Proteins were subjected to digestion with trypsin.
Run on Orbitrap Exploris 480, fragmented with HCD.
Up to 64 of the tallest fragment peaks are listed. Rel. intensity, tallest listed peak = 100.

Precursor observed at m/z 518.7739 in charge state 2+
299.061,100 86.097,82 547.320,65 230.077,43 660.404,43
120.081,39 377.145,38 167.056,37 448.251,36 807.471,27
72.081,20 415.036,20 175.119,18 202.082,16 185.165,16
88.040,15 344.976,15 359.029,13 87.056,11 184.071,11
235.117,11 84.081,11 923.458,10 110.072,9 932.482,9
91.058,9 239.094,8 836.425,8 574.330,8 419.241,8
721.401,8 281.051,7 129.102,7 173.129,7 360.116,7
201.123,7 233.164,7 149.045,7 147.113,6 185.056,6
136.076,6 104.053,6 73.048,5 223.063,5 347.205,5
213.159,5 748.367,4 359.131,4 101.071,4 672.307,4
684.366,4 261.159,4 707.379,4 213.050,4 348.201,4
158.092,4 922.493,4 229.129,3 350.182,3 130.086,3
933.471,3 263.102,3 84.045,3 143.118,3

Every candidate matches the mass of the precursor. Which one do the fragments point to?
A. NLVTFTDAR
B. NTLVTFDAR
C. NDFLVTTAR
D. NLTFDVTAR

C, namely NDFLVTTAR. For the b and y ions, the match counts are 2 for A, 2 for B, 9 for C and 3 for D.

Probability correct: 99%
Peak identities: immonium V = 72.081, immonium L/I = 86.097, a1 = 87.056, immonium D = 88.040, immonium F = 120.081, y1-NH3 = 158.092, int(VT-CO) = 173.129, y1 = 175.119, int(LV-CO) = 185.165, int(VT) = 201.123, a2 = 202.082, b2-NH3 = 213.050, int(LV) = 213.159, y2-NH3 = 229.129, b2 = 230.077, int(FL-CO) = 233.164, int(FL) = 261.159, int(DF) = 263.102, y3 = 347.205, b3-H2O = 359.131, b3-NH3 = 360.116, b3 = 377.145, y4 = 448.251, y5 = 547.320, y6 = 660.404, y7 = 807.471, y8 = 922.493